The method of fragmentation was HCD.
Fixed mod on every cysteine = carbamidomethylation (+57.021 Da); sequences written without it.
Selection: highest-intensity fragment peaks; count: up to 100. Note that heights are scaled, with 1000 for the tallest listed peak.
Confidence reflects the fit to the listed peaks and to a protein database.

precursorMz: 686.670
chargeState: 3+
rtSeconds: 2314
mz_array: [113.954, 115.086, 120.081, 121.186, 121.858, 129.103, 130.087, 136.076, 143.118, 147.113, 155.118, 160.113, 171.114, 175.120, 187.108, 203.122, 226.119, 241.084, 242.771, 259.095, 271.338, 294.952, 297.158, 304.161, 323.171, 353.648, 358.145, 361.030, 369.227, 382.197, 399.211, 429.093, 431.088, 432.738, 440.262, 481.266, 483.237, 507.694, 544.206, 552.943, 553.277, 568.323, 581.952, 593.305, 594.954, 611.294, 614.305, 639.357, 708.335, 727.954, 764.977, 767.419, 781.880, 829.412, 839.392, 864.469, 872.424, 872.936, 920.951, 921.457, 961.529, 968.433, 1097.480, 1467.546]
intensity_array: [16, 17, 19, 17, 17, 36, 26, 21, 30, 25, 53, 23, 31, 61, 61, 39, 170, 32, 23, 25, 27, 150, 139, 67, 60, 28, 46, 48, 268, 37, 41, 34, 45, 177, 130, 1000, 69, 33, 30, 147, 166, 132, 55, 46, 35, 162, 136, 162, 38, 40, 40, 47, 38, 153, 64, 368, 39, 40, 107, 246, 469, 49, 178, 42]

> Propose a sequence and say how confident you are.
PQAWAGPMEEPPQAQAPPR, probability 0.99

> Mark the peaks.
* 175.120 = y1
* 226.119 = b2
* 241.084 = internal EE-18
* 259.095 = internal EE
* 297.158 = b3
* 323.171 = internal PPQ
* 358.145 = internal PME
* 369.227 = y3
* 432.738 = y8^2+
* 440.262 = y4
* 481.266 = y9^2+
* 483.237 = b4
* 568.323 = y5
* 593.305 = internal PPQAQA
* 611.294 = b6
* 639.357 = y6
* 767.419 = y7
* 839.392 = b8
* 864.469 = y8
* 872.424 = y16-18^2+
* 961.529 = y9
* 968.433 = b9
* 1097.480 = b10

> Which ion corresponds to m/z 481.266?
m/z 481.266 is labelled y9^2+, which refers to the last 9 residues (PPQAQAPPR), charge 2+.